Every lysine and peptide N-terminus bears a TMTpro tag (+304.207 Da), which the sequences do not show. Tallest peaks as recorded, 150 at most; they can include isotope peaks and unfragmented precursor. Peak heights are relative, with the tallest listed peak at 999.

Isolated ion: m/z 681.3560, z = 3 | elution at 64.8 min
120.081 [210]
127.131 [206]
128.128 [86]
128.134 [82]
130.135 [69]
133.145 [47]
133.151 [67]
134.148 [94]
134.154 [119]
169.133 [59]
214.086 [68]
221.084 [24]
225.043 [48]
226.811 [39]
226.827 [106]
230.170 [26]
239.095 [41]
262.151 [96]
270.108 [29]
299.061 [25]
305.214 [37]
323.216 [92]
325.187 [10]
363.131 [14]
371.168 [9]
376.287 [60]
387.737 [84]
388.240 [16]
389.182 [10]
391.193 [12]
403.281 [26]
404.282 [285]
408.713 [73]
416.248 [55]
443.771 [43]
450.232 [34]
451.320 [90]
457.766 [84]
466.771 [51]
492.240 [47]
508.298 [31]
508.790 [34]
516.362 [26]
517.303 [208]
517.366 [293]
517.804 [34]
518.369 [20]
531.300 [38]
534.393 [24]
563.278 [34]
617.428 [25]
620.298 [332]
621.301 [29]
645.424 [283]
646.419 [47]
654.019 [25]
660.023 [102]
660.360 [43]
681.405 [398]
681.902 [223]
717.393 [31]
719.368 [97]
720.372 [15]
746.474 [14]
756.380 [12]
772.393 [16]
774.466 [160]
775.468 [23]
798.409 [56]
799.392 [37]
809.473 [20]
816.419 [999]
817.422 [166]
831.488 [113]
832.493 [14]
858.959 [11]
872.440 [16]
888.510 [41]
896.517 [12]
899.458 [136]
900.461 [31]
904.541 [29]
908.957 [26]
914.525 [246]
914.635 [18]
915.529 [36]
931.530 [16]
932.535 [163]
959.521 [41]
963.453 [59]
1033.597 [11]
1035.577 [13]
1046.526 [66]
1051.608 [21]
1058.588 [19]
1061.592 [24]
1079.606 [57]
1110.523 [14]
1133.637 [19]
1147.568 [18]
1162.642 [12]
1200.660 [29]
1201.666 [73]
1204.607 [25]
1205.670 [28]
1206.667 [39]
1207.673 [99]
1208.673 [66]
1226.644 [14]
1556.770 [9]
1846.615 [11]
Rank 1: VLQEGTFM[Oxidation]PVGATESR - 99%
Modifications: oxidation on M8
Molecular formula: C82[13C]7H145N21[15N]2O29S
Monoisotopic mass: 2041.0475 Da
Bonds covered: 14 of 15
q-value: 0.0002
Source protein: Nitrogen fixation specific regulatory protein NifA (nifA, Q6MRD2)
Residues: 333-348
Organism: Bdellovibrio bacteriovorus
Observed mass: 2041.046 Da
Residues the ladder does not order: S15-R16
Annotation: 120.081 imm(F); 127.131 reporter ion; 128.128 reporter ion; 128.134 reporter ion; 130.135 reporter ion; 133.145 reporter ion; 133.151 reporter ion; 134.148 reporter ion; 134.154 reporter ion; 262.151 y2; 305.214 intact tag; 325.187 internal PVGA; 376.287 a1; 391.193 y3; 404.282 b1; 408.713 y8++; 492.240 y4; 517.366 b2; 518.369 b2 13C; 563.278 y5; 617.428 a3; 620.298 y6; 621.301 y6 13C; 645.424 b3; 660.023 p-CH4SO+++; 660.360 p-CH4SO+++ 13C; 719.368 y7; 720.372 y7 13C; 746.474 a4; 774.466 b4; 775.468 b4 13C; 798.409 y8-H2O; 799.392 y8-NH3; 816.419 y8; 817.422 y8 13C; 831.488 b5; 832.493 b5 13C; 899.458 y9-CH4SO; 900.461 y9-CH4SO 13C; 904.541 a6; 914.525 b6-H2O; 915.529 b6-H2O 13C; 932.535 b6; 963.453 y9; 1046.526 y10-CH4SO; 1051.608 a7; 1061.592 b7-H2O; 1079.606 b7; 1110.523 y10; 1147.568 y11-CH4SO; 1162.642 b8-CH4SO; 1226.644 b8

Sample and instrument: Sample species: Bdellovibrio bacteriovorus HD100. Sample conditions: strain: HD100 and K-12 MG1655; material: cell pellet; genotype: wild type; medium: Ca/HEPES buffer. The protein sample was treated with trypsin for digestion. Source instrument: Orbitrap Fusion Lumos.